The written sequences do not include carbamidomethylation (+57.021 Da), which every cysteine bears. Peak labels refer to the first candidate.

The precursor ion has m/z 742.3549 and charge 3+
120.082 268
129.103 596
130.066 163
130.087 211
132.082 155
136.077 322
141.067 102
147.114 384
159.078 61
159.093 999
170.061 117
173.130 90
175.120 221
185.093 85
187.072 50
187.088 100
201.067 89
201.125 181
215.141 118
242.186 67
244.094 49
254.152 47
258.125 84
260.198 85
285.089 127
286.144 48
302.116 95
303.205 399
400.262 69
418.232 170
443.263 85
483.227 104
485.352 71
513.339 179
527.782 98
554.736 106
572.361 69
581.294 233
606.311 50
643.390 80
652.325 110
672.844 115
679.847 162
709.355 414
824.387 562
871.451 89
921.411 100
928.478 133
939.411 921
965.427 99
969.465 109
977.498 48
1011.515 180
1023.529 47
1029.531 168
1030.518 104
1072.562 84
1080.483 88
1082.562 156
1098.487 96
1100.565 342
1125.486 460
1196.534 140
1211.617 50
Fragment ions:
- 147.114: y1 +K
- 303.205: y3 +GV
- 418.232: y4 +D
- 581.294: y5 +Y
- 652.325: y6 +A
- 709.355: y7 +G
- 824.387: y8 +D
- 939.411: y9 +D
- 1125.486: y10 +W
- 1196.534: y11 +A
- 242.186: b2 +KL
- 400.262: b4 +SA
- 513.339: b5 +I
- 871.451: b9
- 928.478: b10 +G
- 1029.531: b11 +T
- 1100.565: b12 +A
- 129.103: y1-H2O
- 130.087: y1-NH3
- 921.411: y9-H2O
- 554.736: y10-NH3 2+
- 1011.515: b11-H2O
- 1082.562: b12-H2O
- 1072.562: a12
- 141.067: SA-H2O internal
- 159.078: SA internal
- 173.130: LS-CO internal
- 187.072: EG internal
- 201.125: LS internal
- 244.094: DGA internal
- 258.125: AW internal
- 302.116: WD internal
- 136.077: imm Y
- 159.093: imm W
Likeliest peptide: KLSAIGGDEGTAWDDGAYDGVK (confidence 99%)
Modified residues: none
Formula: C96H145N25O36
Theoretical neutral mass: 2224.0284 Da
Precursor mass error: +6.5 ppm
Matched intensity: 73%
Backbone bonds with an ion: 15 of 21
Observed mass: 2224.043 Da

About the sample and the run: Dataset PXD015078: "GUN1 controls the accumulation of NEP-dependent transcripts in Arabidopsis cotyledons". The sample material stems from Arabidopsis thaliana. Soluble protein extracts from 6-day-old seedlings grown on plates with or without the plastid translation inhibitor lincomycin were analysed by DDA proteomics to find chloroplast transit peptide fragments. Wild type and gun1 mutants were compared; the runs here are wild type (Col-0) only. Sample details: strain: Col-0; genotype: wild type; material: seedlings (cotyledons); treatment: lincomycin; time: 6 days after sowing; extract: soluble protein fraction. The peptides result from digestion with trypsin. Instrument of acquisition: Q Exactive.